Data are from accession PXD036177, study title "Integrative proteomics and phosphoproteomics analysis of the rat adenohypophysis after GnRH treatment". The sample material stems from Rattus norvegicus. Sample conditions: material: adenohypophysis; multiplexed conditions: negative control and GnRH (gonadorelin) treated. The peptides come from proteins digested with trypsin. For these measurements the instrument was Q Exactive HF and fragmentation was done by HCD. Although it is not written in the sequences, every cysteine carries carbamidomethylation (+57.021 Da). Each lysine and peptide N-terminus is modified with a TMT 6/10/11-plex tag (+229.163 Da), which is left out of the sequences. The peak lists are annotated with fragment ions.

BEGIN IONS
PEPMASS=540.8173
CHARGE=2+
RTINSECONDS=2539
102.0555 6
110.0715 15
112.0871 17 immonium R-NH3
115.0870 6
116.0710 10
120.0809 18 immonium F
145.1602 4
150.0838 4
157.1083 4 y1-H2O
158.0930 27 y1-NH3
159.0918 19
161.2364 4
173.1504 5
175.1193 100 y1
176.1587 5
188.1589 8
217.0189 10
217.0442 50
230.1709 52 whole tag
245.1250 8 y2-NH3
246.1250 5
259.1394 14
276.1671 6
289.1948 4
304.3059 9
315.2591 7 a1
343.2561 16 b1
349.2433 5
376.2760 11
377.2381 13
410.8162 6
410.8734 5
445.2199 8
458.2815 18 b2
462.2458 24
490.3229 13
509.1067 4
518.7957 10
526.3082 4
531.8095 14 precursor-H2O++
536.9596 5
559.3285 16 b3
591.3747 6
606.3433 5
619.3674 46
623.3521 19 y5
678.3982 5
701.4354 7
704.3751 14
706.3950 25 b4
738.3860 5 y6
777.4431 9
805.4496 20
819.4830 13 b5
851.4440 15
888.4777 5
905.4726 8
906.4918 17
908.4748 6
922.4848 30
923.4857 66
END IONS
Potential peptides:
1) LDTFLSR (strong, 95%)
Modifications: only the fixed ones; Elemental formula: C46[13C]4H82N11[15N]O14; Monoisotopic mass: 1079.6178 Da; Precursor error: +2.1 ppm; Backbone bonds with an ion: 6 of 6; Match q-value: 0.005; Protein: inositol-1,4-bisphosphate 1-phosphatase (Inpp1, A0ABK0LV86); Location: 425-431; Organism: Rattus norvegicus; Observed mass: 1079.620 Da